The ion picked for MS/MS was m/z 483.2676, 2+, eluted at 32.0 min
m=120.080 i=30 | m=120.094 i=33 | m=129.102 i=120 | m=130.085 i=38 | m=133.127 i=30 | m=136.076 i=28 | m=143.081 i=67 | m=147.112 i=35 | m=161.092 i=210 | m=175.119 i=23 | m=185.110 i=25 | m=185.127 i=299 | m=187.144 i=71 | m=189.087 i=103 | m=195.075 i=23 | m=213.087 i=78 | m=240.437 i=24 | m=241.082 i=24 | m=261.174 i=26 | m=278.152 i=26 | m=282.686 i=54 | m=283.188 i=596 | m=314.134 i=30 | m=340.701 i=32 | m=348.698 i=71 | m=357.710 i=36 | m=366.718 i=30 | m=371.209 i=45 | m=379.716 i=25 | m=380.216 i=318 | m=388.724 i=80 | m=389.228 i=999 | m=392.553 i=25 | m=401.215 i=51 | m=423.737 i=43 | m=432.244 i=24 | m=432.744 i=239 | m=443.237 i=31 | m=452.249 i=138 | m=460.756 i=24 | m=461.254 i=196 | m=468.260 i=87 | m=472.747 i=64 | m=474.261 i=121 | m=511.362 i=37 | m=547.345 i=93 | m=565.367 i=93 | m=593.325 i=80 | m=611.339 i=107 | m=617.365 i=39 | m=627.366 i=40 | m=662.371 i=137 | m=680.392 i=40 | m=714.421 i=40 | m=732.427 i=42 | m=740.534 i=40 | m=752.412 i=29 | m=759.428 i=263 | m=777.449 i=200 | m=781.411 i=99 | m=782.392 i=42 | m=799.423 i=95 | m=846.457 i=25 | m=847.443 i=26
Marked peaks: y1 +R(+10) (185.127); y4 +TLR(+10) (565.367); y4++ (283.188); y5 +D (680.392); y5++ (340.701); y6 +P (777.449); y6++ (389.228); y7++ +S (432.744); b2 +TS (189.087); b7 (781.411); y7-H2O++ (423.737); a2 (161.092); parent-H2O++ (474.261); PD internal (213.087); PDT internal (314.134); PDTLR(+10) internal (593.325)
Peptide: TSPDTLR(+10)R(+10)
Probability correct: 95%
Not ruled out: nothing close
Molecular formula: C26[13C]12H68N6[15N]8O14
Calculated monoisotopic mass: 964.5205 Da
Error: +0.2 ppm
Share of listed intensity explained: 52%
Bonds covered: 5 of 7
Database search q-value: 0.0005
Protein match: Serine/arginine-rich splicing factor 2 (SRSF2, Q01130)
Observed mass: 964.521 Da

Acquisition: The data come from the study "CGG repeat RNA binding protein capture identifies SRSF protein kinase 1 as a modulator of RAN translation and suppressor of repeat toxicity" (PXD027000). The specimen is from Homo sapiens. The sample: strain: HEK293T; material: cells; extract: FLAG pull-down of PP7-tagged RNA. Protein digestion was performed with trypsin. The peptide ions were fragmented by HCD; the mass spectrometer was Orbitrap Fusion.